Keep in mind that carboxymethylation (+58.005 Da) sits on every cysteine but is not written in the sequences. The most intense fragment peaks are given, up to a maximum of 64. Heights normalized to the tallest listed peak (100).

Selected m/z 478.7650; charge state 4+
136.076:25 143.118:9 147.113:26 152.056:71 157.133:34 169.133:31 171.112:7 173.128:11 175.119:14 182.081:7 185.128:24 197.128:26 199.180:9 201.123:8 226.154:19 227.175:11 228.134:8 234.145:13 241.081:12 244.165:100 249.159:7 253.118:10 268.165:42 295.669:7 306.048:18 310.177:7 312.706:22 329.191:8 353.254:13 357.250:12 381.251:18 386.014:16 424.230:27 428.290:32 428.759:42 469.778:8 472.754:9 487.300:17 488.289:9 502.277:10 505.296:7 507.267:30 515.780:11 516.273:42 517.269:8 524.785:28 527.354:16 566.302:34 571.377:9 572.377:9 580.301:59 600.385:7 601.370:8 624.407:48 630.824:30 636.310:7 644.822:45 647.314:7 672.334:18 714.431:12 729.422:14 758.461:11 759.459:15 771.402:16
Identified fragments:
- 147.113: y1 +K
- 244.165: y2 +P
- 357.250: y3 +L
- 428.290: y4 +A
- 527.354: y5 +V
- 624.407: y6 +P
- 312.706: y6 2+
- 424.230: b8 2+
- 472.754: b9 2+ +P
- 516.273: b10 2+ +S
- 580.301: b11 2+ +Q
- 644.822: b12 2+ +E
- 226.154: y2-H2O
- 524.785: y10-NH3 2+
- 507.267: b10-H2O 2+
- 636.310: b12-NH3 2+
- 268.165: int. PVA
- 381.251: int. PVAL
Peptide: GGPRPRPEPSQEPVALPK (99%)
Mods: none; Molecular formula: C84H138N26O25; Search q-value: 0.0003; Precursor neutral mass: 1911.031 Da; Stretches of unproven order: G1-E8

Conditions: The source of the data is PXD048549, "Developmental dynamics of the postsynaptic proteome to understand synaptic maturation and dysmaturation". Organisms in this study: Callithrix jacchus and Mus musculus. The study tracks how the protein composition of the postsynaptic density changes during brain development in mice (2 to 12 weeks) and common marmosets (0 to 24 months) using label-free proteomics of purified postsynaptic density fractions. This dataset holds a single marmoset brain run, so it supports no within-dataset comparison. Experimental condition: health: normal; time: adult; extract: postsynaptic density fraction. Digestion enzyme: trypsin. Acquisition details: instrument Q Exactive HF-X, fragmentation HCD.